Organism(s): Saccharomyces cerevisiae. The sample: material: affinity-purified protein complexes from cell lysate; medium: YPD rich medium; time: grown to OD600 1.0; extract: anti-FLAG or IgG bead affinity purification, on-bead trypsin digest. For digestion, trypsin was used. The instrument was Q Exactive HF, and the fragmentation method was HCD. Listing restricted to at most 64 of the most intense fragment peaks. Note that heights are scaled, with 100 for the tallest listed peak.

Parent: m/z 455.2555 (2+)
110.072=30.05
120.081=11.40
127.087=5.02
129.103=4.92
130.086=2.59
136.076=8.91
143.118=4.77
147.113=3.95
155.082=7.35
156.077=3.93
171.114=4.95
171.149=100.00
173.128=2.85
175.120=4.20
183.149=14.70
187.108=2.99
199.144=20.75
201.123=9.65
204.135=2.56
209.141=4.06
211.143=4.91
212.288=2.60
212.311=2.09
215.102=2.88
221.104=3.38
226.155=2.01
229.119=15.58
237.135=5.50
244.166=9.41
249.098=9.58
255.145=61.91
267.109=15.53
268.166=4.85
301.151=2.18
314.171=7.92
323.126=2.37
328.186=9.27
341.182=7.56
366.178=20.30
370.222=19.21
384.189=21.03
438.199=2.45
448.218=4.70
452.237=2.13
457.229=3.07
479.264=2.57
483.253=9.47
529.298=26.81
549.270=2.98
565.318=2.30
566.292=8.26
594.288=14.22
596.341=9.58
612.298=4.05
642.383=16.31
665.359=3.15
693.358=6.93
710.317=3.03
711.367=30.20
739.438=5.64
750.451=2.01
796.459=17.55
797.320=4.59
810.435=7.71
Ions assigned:
y2 +HV 255.15
y3 +E 384.19
y4 +V 483.25
y5 +L 596.34
y6 +D 711.37
y7 +V 810.44
b2 +VV 199.14
b3 +D 314.17
y2-H2O 237.14
y3-H2O 366.18
y6-H2O 693.36
a2 171.15
int. VD-CO 187.11
int. DL-CO 201.12
int. VD 215.10
int. DL 229.12
int. EH-H2O 249.10
int. EH 267.11
int. VDL 328.19
int. DLVE 457.23
int. LVEH 479.26
Imm-H 110.07
Top hit: VVDLVEHV
Est. probability: 0.99
Mods: none
Chemical formula: C41H68N10O13
Mass error: -0.3 ppm
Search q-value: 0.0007
Measured neutral mass: 908.496 Da
Cleavage: one end was not made by the enzyme